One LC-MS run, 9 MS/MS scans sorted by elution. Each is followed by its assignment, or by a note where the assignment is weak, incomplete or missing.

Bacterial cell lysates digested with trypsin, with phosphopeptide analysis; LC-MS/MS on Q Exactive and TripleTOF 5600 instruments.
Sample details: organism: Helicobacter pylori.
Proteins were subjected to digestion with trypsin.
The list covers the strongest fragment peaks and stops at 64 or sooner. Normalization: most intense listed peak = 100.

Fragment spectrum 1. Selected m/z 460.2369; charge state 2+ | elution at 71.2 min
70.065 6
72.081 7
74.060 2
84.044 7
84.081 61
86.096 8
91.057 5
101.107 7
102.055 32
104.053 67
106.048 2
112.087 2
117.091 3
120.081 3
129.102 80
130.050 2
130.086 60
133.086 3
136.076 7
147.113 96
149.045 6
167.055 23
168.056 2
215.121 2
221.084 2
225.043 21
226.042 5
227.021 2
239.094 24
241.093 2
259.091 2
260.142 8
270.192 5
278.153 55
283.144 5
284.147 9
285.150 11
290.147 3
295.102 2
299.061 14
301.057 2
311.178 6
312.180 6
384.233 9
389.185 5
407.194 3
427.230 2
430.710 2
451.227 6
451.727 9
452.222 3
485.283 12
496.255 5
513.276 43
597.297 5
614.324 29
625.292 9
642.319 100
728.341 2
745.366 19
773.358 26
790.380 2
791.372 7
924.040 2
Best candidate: RLNEEMK [95%]
Modifications: none
Elemental formula: C37H66N12O13S
Calculated mass: 918.4593 Da
Error: -0.1 ppm
Intensity explained: 79%
Peaks accounted for: immonium E-18 = 84.044, immonium K-17 = 84.081, immonium L/I = 86.096, immonium K = 101.107, immonium E = 102.055, immonium M = 104.053, immonium R-17 = 112.087, y(1)-18 = 129.102, y(1)-17 = 130.086, y(1) = 147.113, int(EE) = 259.091, y(2)-18 = 260.142, b(2) = 270.192, y(2) = 278.153, b(3) = 384.233, y(3)-18 = 389.185, y(3) = 407.194, precursor-18^2+ = 451.227, precursor-17^2+ = 451.727, a(4) = 485.283, b(4)-17 = 496.255, b(4) = 513.276, a(5) = 614.324, b(5)-17 = 625.292, b(5) = 642.319, a(6) = 745.366, b(6) = 773.358

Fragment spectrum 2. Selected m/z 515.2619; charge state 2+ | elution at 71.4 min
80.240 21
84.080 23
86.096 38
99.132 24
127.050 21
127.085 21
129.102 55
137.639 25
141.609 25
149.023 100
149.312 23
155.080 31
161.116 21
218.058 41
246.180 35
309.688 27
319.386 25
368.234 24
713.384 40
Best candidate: unknown

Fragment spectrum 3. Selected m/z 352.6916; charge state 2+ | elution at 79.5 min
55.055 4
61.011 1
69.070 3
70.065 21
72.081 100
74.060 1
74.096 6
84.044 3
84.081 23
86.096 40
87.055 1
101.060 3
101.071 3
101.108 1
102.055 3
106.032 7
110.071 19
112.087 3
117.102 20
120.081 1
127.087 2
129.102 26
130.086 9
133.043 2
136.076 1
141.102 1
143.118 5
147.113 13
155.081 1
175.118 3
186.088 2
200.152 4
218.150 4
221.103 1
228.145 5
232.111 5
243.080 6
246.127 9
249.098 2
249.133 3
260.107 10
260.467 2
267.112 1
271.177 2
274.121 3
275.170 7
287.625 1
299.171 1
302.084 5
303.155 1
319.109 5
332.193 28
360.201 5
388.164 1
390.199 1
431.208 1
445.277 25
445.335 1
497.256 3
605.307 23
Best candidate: VC[+57.0215]IGGAK [95%]
Modifications: carbamidomethylation on C2
Elemental formula: C29H53N9O9S
Calculated mass: 703.3687 Da
Error: -0.1 ppm
Intensity explained: 67%
Peaks accounted for: immonium V = 72.081, immonium K-17 = 84.081, immonium L/I = 86.096, immonium K = 101.108, y(1)-18 = 129.102, y(1)-17 = 130.086, immonium C(cam) = 133.043, y(1) = 147.113, int(GGA) = 186.088, y(2) = 218.150, a(2) = 232.111, int(C[+57.0215]I-28) = 246.127, b(2) = 260.107, int(C[+57.0215]I) = 274.121, y(3) = 275.170, int(IGGA) = 299.171, y(6)^2+ = 303.155, y(4) = 332.193, int(C[+57.0215]IGG) = 388.164, y(5) = 445.277, y(6) = 605.307

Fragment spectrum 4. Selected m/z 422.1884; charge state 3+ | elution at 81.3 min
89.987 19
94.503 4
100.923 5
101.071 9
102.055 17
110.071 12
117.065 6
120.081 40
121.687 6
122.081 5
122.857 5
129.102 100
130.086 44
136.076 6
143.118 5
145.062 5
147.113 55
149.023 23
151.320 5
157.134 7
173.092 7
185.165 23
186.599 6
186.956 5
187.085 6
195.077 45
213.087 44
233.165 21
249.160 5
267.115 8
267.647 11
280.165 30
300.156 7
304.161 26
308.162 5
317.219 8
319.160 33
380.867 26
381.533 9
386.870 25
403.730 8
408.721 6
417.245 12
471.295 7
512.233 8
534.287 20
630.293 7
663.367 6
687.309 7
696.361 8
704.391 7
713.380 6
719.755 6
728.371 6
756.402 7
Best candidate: none found

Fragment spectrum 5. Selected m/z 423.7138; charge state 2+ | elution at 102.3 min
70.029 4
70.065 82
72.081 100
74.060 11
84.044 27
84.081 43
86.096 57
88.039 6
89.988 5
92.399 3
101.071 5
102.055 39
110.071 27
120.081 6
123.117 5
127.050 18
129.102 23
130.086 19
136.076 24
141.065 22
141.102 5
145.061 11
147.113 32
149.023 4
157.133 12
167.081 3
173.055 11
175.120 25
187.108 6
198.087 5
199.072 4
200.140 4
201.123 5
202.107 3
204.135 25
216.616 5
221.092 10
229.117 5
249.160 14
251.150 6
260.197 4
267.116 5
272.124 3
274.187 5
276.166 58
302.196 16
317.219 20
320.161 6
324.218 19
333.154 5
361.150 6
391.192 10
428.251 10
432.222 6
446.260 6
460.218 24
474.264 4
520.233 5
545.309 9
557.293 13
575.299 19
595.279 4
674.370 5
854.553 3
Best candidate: unidentified

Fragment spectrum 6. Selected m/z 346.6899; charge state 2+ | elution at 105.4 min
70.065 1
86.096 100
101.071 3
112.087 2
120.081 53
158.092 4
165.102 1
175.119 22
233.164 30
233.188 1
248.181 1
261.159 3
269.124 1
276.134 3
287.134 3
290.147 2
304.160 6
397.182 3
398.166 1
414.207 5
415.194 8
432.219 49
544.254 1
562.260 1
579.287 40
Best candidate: no peptide assigned

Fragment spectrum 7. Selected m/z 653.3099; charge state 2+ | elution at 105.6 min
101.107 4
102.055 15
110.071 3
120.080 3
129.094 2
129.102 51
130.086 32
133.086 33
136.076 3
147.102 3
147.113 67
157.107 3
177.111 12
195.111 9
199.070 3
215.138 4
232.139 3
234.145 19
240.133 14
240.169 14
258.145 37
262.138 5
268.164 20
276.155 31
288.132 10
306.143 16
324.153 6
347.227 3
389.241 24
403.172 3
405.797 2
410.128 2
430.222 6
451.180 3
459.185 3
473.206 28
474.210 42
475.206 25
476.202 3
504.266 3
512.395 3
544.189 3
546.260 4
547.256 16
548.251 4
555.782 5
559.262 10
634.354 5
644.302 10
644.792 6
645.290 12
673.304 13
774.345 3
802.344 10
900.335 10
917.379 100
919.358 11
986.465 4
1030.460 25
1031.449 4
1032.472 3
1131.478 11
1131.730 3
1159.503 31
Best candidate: RC[+57.0215]IENEDIEK [99%]
Modifications: carbamidomethylation on C2
Elemental formula: C52H88N16O21S
Calculated mass: 1304.6031 Da
Error: +1.7 ppm
Intensity explained: 54%
Peaks accounted for: immonium K = 101.107, immonium E = 102.055, y(1)-18 = 129.102, y(1)-17 = 130.086, y(1) = 147.113, y(2)-18 = 258.145, y(2) = 276.155, y(3) = 389.241, b(3) = 430.222, y(4) = 504.266, b(4) = 559.262, precursor-18^2+ = 644.302, precursor-17^2+ = 644.792, b(5) = 673.304, b(6) = 802.344, b(7) = 917.379, b(8) = 1030.460, b(9) = 1159.503

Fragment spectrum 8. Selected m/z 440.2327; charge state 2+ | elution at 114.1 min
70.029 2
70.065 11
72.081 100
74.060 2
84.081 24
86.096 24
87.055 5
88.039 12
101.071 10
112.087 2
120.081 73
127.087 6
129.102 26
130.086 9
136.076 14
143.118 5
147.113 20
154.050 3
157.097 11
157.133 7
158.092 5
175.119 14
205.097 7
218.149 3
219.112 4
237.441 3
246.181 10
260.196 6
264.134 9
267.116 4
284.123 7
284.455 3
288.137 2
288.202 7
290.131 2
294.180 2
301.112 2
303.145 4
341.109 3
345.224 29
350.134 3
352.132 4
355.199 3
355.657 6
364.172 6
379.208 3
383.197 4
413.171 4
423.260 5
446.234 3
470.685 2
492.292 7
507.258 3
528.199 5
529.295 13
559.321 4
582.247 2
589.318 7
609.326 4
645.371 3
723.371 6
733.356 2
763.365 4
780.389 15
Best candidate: VGNGEYLK [90%]
Modifications: none
Elemental formula: C39H62N10O13
Calculated mass: 878.4498 Da
Error: +1.2 ppm
Intensity explained: 46%
Peaks accounted for: immonium V = 72.081, immonium K-17 = 84.081, immonium L/I = 86.096, immonium N = 87.055, a(2) = 129.102, y(1)-17 = 130.086, immonium Y = 136.076, y(1) = 147.113, b(2) = 157.097, y(2) = 260.196, int(NGE) = 301.112, int(GEY) = 350.134, y(3) = 423.260, y(5) = 609.326, y(6) = 723.371, b(7) = 733.356, y(7)-17 = 763.365, y(7) = 780.389

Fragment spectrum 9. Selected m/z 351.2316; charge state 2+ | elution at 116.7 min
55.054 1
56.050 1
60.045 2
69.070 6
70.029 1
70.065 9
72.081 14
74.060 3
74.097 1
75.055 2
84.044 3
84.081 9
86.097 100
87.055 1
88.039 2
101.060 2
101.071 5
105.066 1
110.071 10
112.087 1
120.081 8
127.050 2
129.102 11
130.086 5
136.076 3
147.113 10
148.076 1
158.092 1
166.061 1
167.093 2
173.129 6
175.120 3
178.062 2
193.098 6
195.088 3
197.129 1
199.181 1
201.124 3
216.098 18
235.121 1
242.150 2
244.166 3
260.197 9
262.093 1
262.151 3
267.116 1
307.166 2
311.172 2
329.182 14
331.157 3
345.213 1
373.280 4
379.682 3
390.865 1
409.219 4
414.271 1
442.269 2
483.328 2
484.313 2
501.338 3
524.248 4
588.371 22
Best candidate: no peptide assigned